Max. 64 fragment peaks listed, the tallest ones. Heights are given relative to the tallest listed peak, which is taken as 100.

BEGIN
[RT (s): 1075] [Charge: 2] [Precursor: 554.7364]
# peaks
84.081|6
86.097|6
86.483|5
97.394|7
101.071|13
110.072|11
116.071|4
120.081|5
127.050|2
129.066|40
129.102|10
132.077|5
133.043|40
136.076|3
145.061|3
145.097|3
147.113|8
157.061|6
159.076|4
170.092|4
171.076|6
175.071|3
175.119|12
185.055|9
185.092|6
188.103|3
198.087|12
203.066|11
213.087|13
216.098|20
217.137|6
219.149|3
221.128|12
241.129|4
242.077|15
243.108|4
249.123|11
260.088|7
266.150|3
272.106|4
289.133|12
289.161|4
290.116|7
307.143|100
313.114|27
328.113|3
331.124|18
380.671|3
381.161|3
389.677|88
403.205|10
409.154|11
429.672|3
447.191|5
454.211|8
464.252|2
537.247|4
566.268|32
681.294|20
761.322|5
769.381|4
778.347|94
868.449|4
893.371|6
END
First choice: AGSDPDYNNR (very high, 99%)
Modified residues: none
Calculated monoisotopic mass: 1107.4581 Da
Error: +0.1 ppm
Intensity explained: 60%
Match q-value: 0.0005
Observed mass: 1107.458 Da
Specificity: one end was not made by the enzyme
Residues whose order the peaks leave open: A1-G2
Annotation:
175.119,y1
289.161,y2
403.205,y3
566.268,y4
681.294,y5
778.347,y6
389.677,y6^2+
893.371,y7
447.191,y7^2+
129.066,b2
216.098,b3
331.124,b4
761.322,y6-NH3
380.671,y6-H2O^2+
381.161,y6-NH3^2+
198.087,b3-H2O
313.114,b4-H2O
101.071,a2
188.103,a3
127.050,internal-GS-H2O
145.061,internal-GS
175.071,internal-SD-CO
185.055,internal-SD-H2O
185.092,internal-DP-CO
203.066,internal-SD
213.087,internal-DP
242.077,internal-GSD-H2O
260.088,internal-GSD
328.113,internal-DPD
136.076,Imm-Y

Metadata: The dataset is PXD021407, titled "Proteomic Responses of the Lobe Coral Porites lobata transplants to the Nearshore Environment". Sample species: Porites lobata. The sample: material: coral fragment; extract: host S9 post-mitochondrial protein fraction, tryptic digest. Proteolysis: trypsin. Instrument: Q Exactive; fragmentation: HCD.